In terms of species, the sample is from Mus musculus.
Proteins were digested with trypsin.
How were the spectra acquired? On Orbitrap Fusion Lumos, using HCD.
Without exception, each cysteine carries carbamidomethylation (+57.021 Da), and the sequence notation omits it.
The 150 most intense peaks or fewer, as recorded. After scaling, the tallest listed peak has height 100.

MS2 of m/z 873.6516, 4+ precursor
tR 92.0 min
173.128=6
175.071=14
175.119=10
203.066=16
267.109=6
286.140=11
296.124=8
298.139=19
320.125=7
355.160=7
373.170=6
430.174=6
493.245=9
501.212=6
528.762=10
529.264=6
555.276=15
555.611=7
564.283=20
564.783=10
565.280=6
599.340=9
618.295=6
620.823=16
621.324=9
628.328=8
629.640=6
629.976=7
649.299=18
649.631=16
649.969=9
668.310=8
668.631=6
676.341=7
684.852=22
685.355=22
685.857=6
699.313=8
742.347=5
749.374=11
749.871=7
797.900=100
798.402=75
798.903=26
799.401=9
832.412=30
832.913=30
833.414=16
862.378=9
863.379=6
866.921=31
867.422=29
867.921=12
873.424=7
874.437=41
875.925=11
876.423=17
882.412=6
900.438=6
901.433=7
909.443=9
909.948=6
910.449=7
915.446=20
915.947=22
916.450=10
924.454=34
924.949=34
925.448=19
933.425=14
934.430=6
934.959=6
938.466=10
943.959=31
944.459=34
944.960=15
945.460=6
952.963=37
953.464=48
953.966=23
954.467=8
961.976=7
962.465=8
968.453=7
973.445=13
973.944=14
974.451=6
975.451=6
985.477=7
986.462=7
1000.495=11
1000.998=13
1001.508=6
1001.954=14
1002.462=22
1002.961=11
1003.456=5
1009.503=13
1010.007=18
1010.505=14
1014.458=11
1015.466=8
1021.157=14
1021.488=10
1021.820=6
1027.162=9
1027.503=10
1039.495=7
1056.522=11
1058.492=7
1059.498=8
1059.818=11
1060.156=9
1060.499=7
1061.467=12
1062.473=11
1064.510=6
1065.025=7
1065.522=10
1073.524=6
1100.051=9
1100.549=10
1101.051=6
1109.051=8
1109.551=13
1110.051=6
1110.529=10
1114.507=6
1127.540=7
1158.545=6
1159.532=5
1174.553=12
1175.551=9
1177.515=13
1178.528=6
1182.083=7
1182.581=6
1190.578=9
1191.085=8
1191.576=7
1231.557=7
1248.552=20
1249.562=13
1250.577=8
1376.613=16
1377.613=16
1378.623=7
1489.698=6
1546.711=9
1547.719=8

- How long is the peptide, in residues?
  33 residues in total.

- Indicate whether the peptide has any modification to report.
  Yes. Present: phosphorylation on S17.

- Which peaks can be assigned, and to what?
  [(175.119, "y(1) +R"), (599.340, "y(6)"), (985.477, "y(10)"), (493.245, "y(10)++"), (1056.522, "y(11) +A"), (528.762, "y(11)++"), (1127.540, "y(12) +A"), (564.283, "y(12)++"), (620.823, "y(13)++ +L"), (684.852, "y(14)++ +Q"), (749.374, "y(15)++ +E"), (797.900, "y(16)++ +P"), (973.445, "y(19)++ +PSS[Phospho]"), (649.299, "y(19)+++"), (1001.954, "y(20)++ +G"), (668.310, "y(20)+++"), (1058.492, "y(21)++ +L"), (1059.498, "y(30)+++"), (203.066, "b(2) +DS"), (373.170, "b(4) +LG"), (1014.458, "b(9)"), (1177.515, "b(10) +Y"), (1248.552, "b(11) +A"), (1376.613, "b(12) +Q"), (1489.698, "b(13) +L"), (1546.711, "b(14) +G"), (968.453, "y(10)-NH3"), (1039.495, "y(11)-NH3"), (1109.551, "y(12)-H2O"), (1110.529, "y(12)-NH3"), (555.276, "y(12)-H2O++"), (676.341, "y(14)-NH3++"), (832.412, "y(17)-H3PO4++"), (875.925, "y(18)-H3PO4++"), (924.454, "y(19)-H3PO4++"), (952.963, "y(20)-H3PO4++"), (1009.503, "y(21)-H3PO4++"), (1073.524, "y(22)-H3PO4++"), (1109.051, "y(23)-H3PO4++"), (1190.578, "y(24)-H3PO4++"), (298.139, "b(3)-H2O"), (355.160, "b(4)-H2O"), (175.071, "a(2)"), (986.462, "a(9)"), (267.109, "EH internal"), (286.140, "LGD internal"), (320.125, "GDF internal"), (430.174, "EHY internal"), (501.212, "EHYA internal"), (529.264, "y(11)++ 13C"), (564.783, "y(12)++ 13C"), (565.280, "y(12)++ 13C2"), (621.324, "y(13)++ 13C"), (649.631, "y(19)+++ 13C"), (649.969, "y(19)+++ 13C2"), (685.355, "y(14)++ 13C"), (685.857, "y(14)++ 13C2"), (749.871, "y(15)++ 13C"), (798.402, "y(16)++ 13C"), (798.903, "y(16)++ 13C2"), (799.401, "y(16)++ 13C3"), (832.913, "y(17)-H3PO4++ 13C"), (833.414, "y(17)-H3PO4++ 13C2"), (876.423, "y(18)-H3PO4++ 13C"), (924.949, "y(19)-H3PO4++ 13C"), (925.448, "y(19)-H3PO4++ 13C2"), (953.464, "y(20)-H3PO4++ 13C"), (953.966, "y(20)-H3PO4++ 13C2"), (954.467, "y(20)-H3PO4++ 13C3"), (973.944, "y(19)++ 13C"), (974.451, "y(19)++ 13C2"), (1002.462, "y(20)++ 13C"), (1002.961, "y(20)++ 13C2"), (1003.456, "y(20)++ 13C3"), (1010.007, "y(21)-H3PO4++ 13C"), (1010.505, "y(21)-H3PO4++ 13C2"), (1015.466, "b(9) 13C"), (1178.528, "b(10) 13C"), (1191.085, "y(24)-H3PO4++ 13C"), (1191.576, "y(24)-H3PO4++ 13C2"), (1249.562, "b(11) 13C"), (1250.577, "b(11) 13C2"), (1377.613, "b(12) 13C"), (1378.623, "b(12) 13C2"), (1547.719, "b(14) 13C")]

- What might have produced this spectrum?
  DSLGDFIEHYAQLGPSS[Phospho]PEQLAAGAEEGGGPRR [strong]; alternatively DSLGDFIEHYAQLGPS[Phospho]SPEQLAAGAEEGGGPRR [very weak]

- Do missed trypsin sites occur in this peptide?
  The missed-cleavage count is 1, with no cut after R32.

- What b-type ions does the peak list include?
  b2, b4, b9, b10, b11, b12, b13 and b14.

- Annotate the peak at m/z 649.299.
  The ion observed at m/z 649.299 is y(19)+++. It represents the last 19 residues (PSSPEQLAAGAEEGGGPRR), charge 3+.